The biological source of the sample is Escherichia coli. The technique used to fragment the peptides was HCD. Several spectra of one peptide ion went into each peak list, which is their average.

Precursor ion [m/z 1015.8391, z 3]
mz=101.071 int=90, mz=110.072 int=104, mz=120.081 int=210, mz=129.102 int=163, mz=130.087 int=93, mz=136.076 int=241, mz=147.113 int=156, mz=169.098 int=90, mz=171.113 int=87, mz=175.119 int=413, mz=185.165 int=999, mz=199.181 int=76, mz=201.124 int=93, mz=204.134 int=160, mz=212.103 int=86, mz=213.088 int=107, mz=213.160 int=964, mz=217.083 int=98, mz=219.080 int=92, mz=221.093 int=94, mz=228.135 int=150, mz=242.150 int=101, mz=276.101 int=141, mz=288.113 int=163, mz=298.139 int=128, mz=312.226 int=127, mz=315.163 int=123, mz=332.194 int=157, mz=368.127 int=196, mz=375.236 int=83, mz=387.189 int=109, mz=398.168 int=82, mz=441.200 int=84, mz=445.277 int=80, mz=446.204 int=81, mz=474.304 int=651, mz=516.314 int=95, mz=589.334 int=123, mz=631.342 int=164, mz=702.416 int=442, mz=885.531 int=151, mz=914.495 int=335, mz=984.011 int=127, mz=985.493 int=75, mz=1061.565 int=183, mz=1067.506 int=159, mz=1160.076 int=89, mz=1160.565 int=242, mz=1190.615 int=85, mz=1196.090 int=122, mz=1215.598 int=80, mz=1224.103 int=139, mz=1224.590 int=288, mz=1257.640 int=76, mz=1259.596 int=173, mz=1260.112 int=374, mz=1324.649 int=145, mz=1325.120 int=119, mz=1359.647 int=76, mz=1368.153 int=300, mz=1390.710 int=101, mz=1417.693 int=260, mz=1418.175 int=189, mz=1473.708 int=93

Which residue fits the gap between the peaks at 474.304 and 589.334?
Gap: 115.030 | Match: aspartate (D) | Residue mass: 115.027

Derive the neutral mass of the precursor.
3044.495 Da, which is the difference m/z − 1.00728 multiplied by 3.

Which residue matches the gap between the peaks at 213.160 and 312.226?
Here the gap is 99.066, a match for valine (V) with its residue mass of 99.068.

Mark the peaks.
y(1) = 175.12, y(3) = 375.24, y(4) = 474.30, y(5) = 589.33, y(6) = 702.42, y(8) = 914.50, y(9) = 1061.57, y(10) = 1190.62, y(18) 2+ = 985.49, y(21) 2+ = 1160.08, y(23) 2+ = 1224.10, y(24) 2+ = 1259.60, y(28) 2+ = 1473.71, b(2) = 213.16, b(3) = 312.23, y(23)-NH3 2+ = 1215.60, a(2) = 185.17, internal-SL = 201.12, internal-PD = 213.09, internal-SE = 217.08, internal-GASV = 315.16, internal-VSEA = 387.19, internal-PDLD = 441.20, imm. Q = 101.07, imm. F = 120.08, imm. Y = 136.08, y(21) 2+ isotope = 1160.57, y(23) 2+ isotope = 1224.59, y(24) 2+ isotope = 1260.11

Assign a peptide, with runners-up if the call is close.
VIVSEAGASVYSASELAAQEFPDLDVSLR and a sodium ion in place of a proton (+21.982 Da), position not fixed by the fragments
ID confidence: secure

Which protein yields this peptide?
Protein YhgF (yhgF, P46837), residues 413 to 441.

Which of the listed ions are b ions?
b2 and b3.

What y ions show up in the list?
y1, y3, y4, y5, y6, y8, y9, y10, y18, y21, y23, y24 and y28.

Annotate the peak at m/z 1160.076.
The peak at m/z 1160.076 is the ion y(21) 2+, which here means the last 21 residues (SVYSASELAAQEFPDLDVSLR), charge 2+.